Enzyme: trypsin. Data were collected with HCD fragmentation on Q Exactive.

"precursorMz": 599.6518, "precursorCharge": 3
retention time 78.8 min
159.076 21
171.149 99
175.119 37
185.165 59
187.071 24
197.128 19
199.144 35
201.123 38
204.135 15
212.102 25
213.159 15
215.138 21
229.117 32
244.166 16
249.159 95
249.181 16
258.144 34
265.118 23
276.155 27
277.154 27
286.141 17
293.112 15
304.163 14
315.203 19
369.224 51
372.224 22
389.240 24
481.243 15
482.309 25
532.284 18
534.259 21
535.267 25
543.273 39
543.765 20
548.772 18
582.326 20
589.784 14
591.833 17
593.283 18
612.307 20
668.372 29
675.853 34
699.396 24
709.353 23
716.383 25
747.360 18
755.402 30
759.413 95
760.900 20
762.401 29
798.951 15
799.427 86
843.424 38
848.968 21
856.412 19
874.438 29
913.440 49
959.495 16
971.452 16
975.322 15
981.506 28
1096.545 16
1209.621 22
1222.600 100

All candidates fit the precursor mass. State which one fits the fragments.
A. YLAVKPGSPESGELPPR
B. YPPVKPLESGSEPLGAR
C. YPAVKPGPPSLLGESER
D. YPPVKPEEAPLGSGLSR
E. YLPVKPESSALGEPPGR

A = YLAVKPGSPESGELPPR.

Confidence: fairly high
Peak identities: 175.119 is y1, 249.159 is a2, 277.154 is b2, 369.224 is y3, 482.309 is y4, 668.372 is y6, 675.853 is y13²⁺, 716.383 is y14-H2O²⁺, 755.402 is y7, 760.900 is y15²⁺, 799.427 is b8-NH3, 981.506 is y9, 1222.600 is y12